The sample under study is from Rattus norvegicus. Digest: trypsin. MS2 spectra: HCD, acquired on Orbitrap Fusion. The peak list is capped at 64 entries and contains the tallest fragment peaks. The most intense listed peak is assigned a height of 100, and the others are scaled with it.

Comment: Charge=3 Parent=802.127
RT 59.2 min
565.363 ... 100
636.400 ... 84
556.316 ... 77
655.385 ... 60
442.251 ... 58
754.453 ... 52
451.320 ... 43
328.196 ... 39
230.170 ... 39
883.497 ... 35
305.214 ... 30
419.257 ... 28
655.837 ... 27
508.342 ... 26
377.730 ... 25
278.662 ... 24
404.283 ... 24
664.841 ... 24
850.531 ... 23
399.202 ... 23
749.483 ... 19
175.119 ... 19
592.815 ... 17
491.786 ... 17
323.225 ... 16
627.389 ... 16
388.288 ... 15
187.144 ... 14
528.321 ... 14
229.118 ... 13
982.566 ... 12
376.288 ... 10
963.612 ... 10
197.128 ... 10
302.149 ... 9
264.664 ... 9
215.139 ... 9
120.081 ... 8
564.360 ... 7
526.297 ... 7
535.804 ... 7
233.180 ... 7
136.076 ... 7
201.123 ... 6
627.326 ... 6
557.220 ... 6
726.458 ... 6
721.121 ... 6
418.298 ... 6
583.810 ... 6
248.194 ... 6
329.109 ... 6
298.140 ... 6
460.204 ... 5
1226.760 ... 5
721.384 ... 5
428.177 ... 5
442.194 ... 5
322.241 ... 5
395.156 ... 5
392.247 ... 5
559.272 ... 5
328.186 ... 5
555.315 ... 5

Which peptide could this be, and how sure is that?
#1 (+304.21)-NHVVEVSDSGLITIAGGK(+304.21) [99%]

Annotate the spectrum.
451.320 [y1]; 508.342 [y2]; 565.363 [y3]; 636.400 [y4]; 749.483 [y5]; 850.531 [y6]; 963.612 [y7]; 419.257 [b1]; 556.316 [b2]; 278.662 [b2²⁺]; 655.385 [b3]; 328.196 [b3²⁺]; 754.453 [b4]; 377.730 [b4²⁺]; 883.497 [b5]; 442.251 [b5²⁺]; 982.566 [b6]; 491.786 [b6²⁺]; 592.815 [b8²⁺]; 664.841 [b10²⁺]; 721.384 [b11²⁺]; 526.297 [b7-H2O²⁺]; 583.810 [b8-H2O²⁺]; 627.326 [b9-H2O²⁺]; 655.837 [b10-H2O²⁺]; 528.321 [a2]; 627.389 [a3]; 726.458 [a4]; 187.144 [int IT-CO]; 197.128 [int IT-H2O]; 201.123 [int VE-CO]; 215.139 [int IT]; 229.118 [int VE]; 328.186 [int VVE]; 305.214 [cleaved tag]

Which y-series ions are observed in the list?
y1, y2, y3, y4, y5, y6 and y7.